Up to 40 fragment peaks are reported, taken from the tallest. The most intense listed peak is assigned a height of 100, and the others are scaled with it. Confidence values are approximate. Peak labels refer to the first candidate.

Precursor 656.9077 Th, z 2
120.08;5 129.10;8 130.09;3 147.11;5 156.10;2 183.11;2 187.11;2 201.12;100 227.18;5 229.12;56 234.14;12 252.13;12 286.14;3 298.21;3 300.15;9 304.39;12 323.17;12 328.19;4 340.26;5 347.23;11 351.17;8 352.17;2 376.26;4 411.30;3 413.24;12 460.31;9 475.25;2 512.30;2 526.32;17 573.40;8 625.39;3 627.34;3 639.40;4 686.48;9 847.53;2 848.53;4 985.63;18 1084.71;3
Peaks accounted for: y1 +K 147.11, y2 +S 234.14, y3 +I 347.23, y4 +I 460.31, y5 +L 573.40, y6 +L 686.48, y9 +DAL 985.63, b2 +DL 229.12, b3 +V 328.19, b6 +DAL 627.34, y1-H2O 129.10, y1-NH3 130.09, a2 201.12, int. LL 227.18, int. VDA 286.14, int. ALL 298.21, int. DAL 300.15, int. LLL 340.26, int. ALLL 411.30, int. DALL 413.24
Interpretation: DLVDALLLIISK
Assignment confidence: 99%
Could also be: n/a
Mods: none; Formula: C61H109N13O18; Explained intensity: 74%; Backbone bonds with an ion: 8 of 11; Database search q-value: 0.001

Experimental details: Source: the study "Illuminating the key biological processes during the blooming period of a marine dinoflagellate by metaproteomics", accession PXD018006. The specimen is from Prorocentrum donghaiense. Sample details: material: cells (field phytoplankton); setting: coastal sea, dinoflagellate bloom area; extract: tryptic peptides, high-pH reversed-phase fraction. Digest: trypsin. Precursors were fragmented using HCD; instrument: Q Exactive HF.